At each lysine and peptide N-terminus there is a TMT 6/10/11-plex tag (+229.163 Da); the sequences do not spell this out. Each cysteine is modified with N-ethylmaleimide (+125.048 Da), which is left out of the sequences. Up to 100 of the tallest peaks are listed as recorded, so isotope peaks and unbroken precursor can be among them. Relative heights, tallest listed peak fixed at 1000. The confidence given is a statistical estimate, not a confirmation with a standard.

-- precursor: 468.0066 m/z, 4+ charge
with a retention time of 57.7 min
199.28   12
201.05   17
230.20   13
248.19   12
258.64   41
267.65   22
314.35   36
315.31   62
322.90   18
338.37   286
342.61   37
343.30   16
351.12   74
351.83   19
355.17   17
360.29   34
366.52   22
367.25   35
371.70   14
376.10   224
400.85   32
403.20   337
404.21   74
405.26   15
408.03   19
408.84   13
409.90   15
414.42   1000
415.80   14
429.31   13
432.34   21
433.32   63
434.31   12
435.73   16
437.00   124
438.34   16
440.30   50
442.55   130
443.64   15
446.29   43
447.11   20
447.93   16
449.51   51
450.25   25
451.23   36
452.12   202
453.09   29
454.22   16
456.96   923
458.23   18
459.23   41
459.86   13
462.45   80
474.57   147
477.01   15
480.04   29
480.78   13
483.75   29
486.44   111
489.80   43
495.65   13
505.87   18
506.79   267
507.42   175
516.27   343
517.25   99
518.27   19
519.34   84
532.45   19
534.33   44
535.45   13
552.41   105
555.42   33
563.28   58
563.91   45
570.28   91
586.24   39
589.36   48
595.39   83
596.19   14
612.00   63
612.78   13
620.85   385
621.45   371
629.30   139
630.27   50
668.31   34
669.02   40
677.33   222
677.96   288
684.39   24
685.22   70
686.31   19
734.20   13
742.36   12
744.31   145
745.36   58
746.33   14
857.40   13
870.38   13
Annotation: y2 +CR 403.20; y3 +I 516.27; y4 +L 629.30; y5 +D 744.31; b6++ 506.79; b6+++ 338.37; b7++ +L 563.28; b7+++ 376.10; b8++ +D 620.85; b8+++ 414.42; b9++ +L 677.33; b9+++ 452.12; y2 isotope 404.21; y3 isotope 517.25; y4 isotope 630.27; y5 isotope 745.36
Top hit: FLNRHDLDLICR (fairly confident)
Formula: C80[13C]4H134N23[15N]O22S | Monoisotopic mass: 1867.9930 Da | Precursor mass error: +2.3 ppm | Share of listed intensity explained: 46% | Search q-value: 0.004 | Observed mass: 1867.997 Da | Order not fixed by the main ion series: F1-D6, C11-R12

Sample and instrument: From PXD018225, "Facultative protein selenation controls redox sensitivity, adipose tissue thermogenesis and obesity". Sample from Mus musculus. Digestion was done with trypsin. Instrument: LTQ Orbitrap Velos; fragmentation: CID. Fragments were measured at unit resolution, so match them within 0.5 m/z.